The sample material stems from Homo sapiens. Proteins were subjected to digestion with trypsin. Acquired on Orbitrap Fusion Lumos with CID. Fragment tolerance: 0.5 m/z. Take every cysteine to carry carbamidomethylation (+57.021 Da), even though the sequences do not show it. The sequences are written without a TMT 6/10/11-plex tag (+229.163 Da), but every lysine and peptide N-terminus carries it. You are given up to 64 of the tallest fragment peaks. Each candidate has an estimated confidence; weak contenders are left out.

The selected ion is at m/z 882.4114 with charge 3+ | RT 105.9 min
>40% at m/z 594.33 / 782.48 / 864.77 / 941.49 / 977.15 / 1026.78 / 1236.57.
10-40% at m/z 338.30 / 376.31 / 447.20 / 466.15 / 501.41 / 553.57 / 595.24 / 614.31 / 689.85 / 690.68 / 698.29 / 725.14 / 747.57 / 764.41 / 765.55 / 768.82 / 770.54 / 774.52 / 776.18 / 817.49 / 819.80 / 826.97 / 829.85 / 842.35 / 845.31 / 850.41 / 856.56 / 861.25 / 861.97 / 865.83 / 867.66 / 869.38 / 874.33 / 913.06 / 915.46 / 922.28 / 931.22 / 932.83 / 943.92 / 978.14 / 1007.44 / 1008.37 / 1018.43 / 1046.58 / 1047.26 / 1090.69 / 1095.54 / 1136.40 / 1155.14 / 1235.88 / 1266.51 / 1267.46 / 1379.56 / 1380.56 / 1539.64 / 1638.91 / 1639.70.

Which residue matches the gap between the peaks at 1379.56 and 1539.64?
gap=160.08; residue=cysteine (C) with carbamidomethylation; residue mass=160.03

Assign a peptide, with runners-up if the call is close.
DGVLTEAMM[+15.9949]DACVQDAVQQYR
Certainty: fairly high
Other contenders: DGVLTEAM[+15.9949]MDACVQDAVQQYR (very low)
Localization is not certain.

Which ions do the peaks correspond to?
338.30 -> y2; 466.15 -> y3; 501.41 -> b3; 594.33 -> y4; 595.24 -> y4+i; 614.31 -> b4; 764.41 -> y6; 770.54 -> b12^2; 819.80 -> b13^2; 915.46 -> b7; 941.49 -> b15^2; 977.15 -> b16^2; 1007.44 -> y8; 1008.37 -> y8+i; 1026.78 -> b17^2; 1046.58 -> b8; 1090.69 -> b18^2; 1266.51 -> y10; 1379.56 -> b11; 1380.56 -> b11+i; 1539.64 -> b12

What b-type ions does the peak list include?
b3, b4, b7, b8, b11, b12, b13, b15, b16, b17 and b18.